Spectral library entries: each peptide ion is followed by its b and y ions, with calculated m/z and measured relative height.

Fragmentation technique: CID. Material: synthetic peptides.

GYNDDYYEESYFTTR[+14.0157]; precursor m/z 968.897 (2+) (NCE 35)
290.182:200 y2
391.230:1000 y3
450.162:500 b4
538.298:2600 y4
565.189:600 b5
701.362:2600 y5
728.252:1700 b6
788.394:5000 y6
858.855:1000 y13^2+
891.316:1700 b7
917.436:4900 y7
940.386:100 y14^2+
1020.358:1100 b8
1046.479:7798 y8
1149.401:1400 b9
1209.542:10000 y9
1236.433:800 b10
1372.606:3201 y10
1399.496:700 b11
1487.633:1200 y11
1546.564:800 b12
1602.659:900 y12
1647.612:300 b13
1716.702:100 y13
1748.660:100 b14

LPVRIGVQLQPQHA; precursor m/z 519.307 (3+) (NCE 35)
211.144:319 b2
227.114:1277 y2
290.646:106 y5^2+
347.188:532 y6^2+
368.247:532 b7^2+
411.217:319 y7^2+
432.277:5213 b8^2+
452.225:10000 y4
460.751:213 y8^2+
466.314:638 b4
489.262:2127 y9^2+
545.804:213 y10^2+
552.848:5636 b10^2+
579.398:319 b5
580.284:1064 y5
623.854:532 y11^2+
636.419:319 b6
665.404:745 b12^2+
673.389:2979 y12^2+
693.368:2553 y6
721.915:5958 y13^2+
733.933:106 b13^2+
735.488:1170 b7
821.426:319 y7
863.546:1490 b8
976.630:426 b9
977.516:213 y9
1104.689:213 b10

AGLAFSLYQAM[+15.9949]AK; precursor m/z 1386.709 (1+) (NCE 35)
436.222:500 y4
547.287:900 b6
564.281:2800 y5
660.372:1300 b7
727.344:4500 y6
823.435:2200 b8
840.428:2400 y7
927.460:3301 y8
951.493:5801 b9
1022.531:10000 b10
1074.529:3000 y9
1145.566:1200 y10
1169.566:3401 b11
1240.603:4600 b12
1258.650:2800 y11
1315.672:900 y12

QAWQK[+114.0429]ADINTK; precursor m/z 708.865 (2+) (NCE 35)
248.160:1300 y2
362.203:4900 y3
386.182:1500 b3
414.212:100 b6^2+
452.248:200 y7^2+
475.287:6099 y4
514.241:500 b4
516.278:2300 y8^2+
585.289:400 b9^2+
590.314:6001 y5
609.317:10000 y9^2+
635.812:400 b10^2+
644.836:1700 y10^2+
661.352:8101 y6
756.379:500 b5
827.416:600 b6
903.489:5098 y7
942.443:900 b7
1031.548:1500 y8
1055.527:1200 b8
1169.570:300 b9
1217.627:1100 y9
1270.617:400 b10

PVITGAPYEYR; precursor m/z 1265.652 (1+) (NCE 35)
411.260:469 b4
467.225:469 y3
468.282:781 b5
539.319:4688 b6
630.288:312 y4
636.372:781 b7
727.341:10000 y5
798.378:5156 y6
799.435:1719 b8
855.400:10000 y7
928.477:4688 b9
956.447:4688 y8
1069.531:3281 y9
1091.541:4844 b10
1168.600:2188 y10

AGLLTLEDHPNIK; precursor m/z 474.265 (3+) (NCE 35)
242.150:1000 b3
304.679:100 y5^2+
355.234:600 b4
362.193:200 y6^2+
426.714:200 y7^2+
456.282:400 b5
483.256:700 y8^2+
533.780:8301 y9^2+
581.299:1000 b11^2+
590.322:10000 y10^2+
637.841:600 b12^2+
646.864:3899 y11^2+
675.375:2600 y12^2+

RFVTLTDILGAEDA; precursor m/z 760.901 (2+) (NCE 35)
334.124:667 y3
403.245:1166 b3
405.162:333 y4
462.183:4167 y5
473.771:500 b8^2+
504.293:1166 b4
530.313:1000 b9^2+
558.824:2000 b10^2+
575.267:4333 y6
594.343:4666 b11^2+
617.377:2500 b5
658.864:3999 b12^2+
688.351:2167 y7
716.378:10000 b13^2+
718.425:3000 b6
803.378:1000 y8
833.452:1166 b7
904.426:1166 y9
946.536:6167 b8
1017.510:1000 y10
1059.620:8833 b9
1116.641:1500 b10
1118.558:1000 y11
1187.678:3667 b11
1316.721:500 b12

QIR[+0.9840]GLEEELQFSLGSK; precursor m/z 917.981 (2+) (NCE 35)
291.166:3301 y3
399.235:900 b3
404.250:3000 y4
440.250:500 y8^2+
491.282:3201 y5
504.772:100 y9^2+
535.280:500 b9^2+
569.341:800 b5
599.309:500 b10^2+
633.814:500 y11^2+
638.351:10000 y6
672.843:200 b11^2+
698.383:600 b6
716.359:700 b12^2+
718.867:200 y13^2+
766.409:5498 y7
797.410:5498 y14^2+
827.426:700 b7
853.952:2700 y15^2+
879.493:4600 y8
956.468:700 b8
1008.536:5400 y9
1069.552:600 b9
1137.579:5498 y10
1197.611:1899 b10
1266.621:5801 y11
1344.679:1100 b11
1379.705:800 y12
1431.711:900 b12
1436.727:6499 y13
1544.796:1100 b13
1593.812:400 y14
1601.817:100 b14

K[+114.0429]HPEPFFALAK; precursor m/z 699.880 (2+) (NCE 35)
218.150:200 y2
331.234:200 y3
352.180:100 b5^2+
380.204:4700 b2
402.271:200 y4
499.248:200 b7^2+
510.282:100 y9^2+
534.767:1100 b8^2+
549.340:200 y5
578.811:700 y10^2+
591.309:700 b9^2+
606.299:600 b4
626.827:600 b10^2+
793.461:1200 y7
850.421:200 b6
922.503:200 y8
997.489:200 b7
1019.556:10000 y9
1068.526:600 b8
1156.615:100 y10
1181.610:600 b9
1252.647:700 b10

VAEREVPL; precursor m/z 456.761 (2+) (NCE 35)
171.113:100 b2
229.155:6401 y2
328.223:200 y3
342.687:200 b6^2+
391.214:1100 b7^2+
407.227:300 y7^2+
585.299:200 b5
684.367:10000 b6
742.409:400 y6
813.446:100 y7